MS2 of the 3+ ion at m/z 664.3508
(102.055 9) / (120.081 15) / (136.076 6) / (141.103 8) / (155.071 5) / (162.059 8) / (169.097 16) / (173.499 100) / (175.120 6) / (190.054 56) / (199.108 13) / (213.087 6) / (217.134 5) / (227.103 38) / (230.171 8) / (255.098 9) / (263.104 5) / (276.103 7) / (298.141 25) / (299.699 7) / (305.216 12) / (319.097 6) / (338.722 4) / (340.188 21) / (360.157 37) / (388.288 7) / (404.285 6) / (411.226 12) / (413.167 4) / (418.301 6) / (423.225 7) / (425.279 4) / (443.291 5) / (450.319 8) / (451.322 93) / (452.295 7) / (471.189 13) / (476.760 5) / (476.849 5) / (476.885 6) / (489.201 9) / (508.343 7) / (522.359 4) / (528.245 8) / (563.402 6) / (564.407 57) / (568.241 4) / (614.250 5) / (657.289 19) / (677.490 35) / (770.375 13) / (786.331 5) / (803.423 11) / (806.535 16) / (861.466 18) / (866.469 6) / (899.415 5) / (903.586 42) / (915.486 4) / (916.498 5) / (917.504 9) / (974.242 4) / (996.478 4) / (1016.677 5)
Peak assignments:
- 102.06: E immonium
- 120.08: F immonium
- 162.06: a1
- 190.05: b1
- 255.10: b2-CH4SO
- 298.14: int. PAE
- 305.22: whole tag
- 319.10: b2
- 340.19: int. ELP
- 360.16: int. PFD
- 411.23: int. PAEL
- 413.17: int. DPAE
- 443.29: y5-H2O++
- 451.32: y1
- 452.30: y5++
- 489.20: int. EPFD
- 528.25: int. PFDPA
- 564.41: y2
- 614.25: b5-CH4SO
- 657.29: int. PFDPAE
- 677.49: y3
- 806.54: y4
- 903.59: y5
- 1016.68: y6
Interpretation: (+42.01)-M(+15.99)EPFDPAELPELLK(+304.21)
ID confidence: 99%
Formula: C85[13C]7H144N16[15N]2O28S | Mass error: +0.6 ppm | Matched intensity: 56% | Cleavages seen: 8 of 13 | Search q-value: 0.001 | Source protein: DNA primase small subunit (Prim1, P20664) | Stretches of unproven order: P3-E8

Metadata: Source species: Mus musculus. The protein sample was treated with trypsin for digestion. Tandem mass spectra were obtained on Orbitrap Fusion by means of HCD fragmentation.